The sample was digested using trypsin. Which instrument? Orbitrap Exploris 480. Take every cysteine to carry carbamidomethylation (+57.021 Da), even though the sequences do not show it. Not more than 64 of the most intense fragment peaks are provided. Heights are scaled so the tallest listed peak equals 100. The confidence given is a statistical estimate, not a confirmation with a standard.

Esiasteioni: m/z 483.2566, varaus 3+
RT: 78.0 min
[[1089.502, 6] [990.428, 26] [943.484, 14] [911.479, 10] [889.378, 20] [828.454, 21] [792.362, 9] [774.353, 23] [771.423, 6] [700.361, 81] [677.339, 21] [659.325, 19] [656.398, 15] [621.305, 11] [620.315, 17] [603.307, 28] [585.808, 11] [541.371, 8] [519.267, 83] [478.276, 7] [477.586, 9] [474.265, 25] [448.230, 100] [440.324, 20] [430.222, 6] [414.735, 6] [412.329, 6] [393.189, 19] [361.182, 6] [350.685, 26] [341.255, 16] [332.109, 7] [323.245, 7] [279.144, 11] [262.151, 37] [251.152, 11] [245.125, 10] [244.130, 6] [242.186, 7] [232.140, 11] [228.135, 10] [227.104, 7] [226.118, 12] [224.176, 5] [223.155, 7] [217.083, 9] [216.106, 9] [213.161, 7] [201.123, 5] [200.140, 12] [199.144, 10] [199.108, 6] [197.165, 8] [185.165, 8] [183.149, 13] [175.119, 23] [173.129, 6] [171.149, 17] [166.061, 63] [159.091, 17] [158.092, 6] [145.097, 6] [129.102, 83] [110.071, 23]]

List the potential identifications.
#1 KLVVTDDGTAWSR, probability 0.99

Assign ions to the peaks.
448.23: y3 | 519.27: y4 | 262.15: y2 | 990.43: y9-H2O | 175.12: y1 | 774.35: y7-H2O | 828.45: b8 | 677.34: y6 | 440.32: b4 | 889.38: y8-H2O | 659.33: y6-H2O | 159.09: W immonium | 620.32: y5 | 171.15: int(VV-CO) | 341.26: b3 | 656.40: b6 | 911.48: b9-H2O | 245.13: y2-NH3 | 199.14: int(VV) | 792.36: y7 | 216.11: y3-NH3++ | 217.08: int(TD) | 185.17: int(LV-CO) | 541.37: b5 | 242.19: b2 | 213.16: int(LV) | 332.11: int(TDD) | 323.25: b3-H2O | 771.42: b7 | 412.33: a4 | 158.09: y1-NH3 | 1089.50: y10-H2O | 173.13: int(VT-CO) | 430.22: y3-H2O | 201.12: int(VT) | 224.18: b2-H2O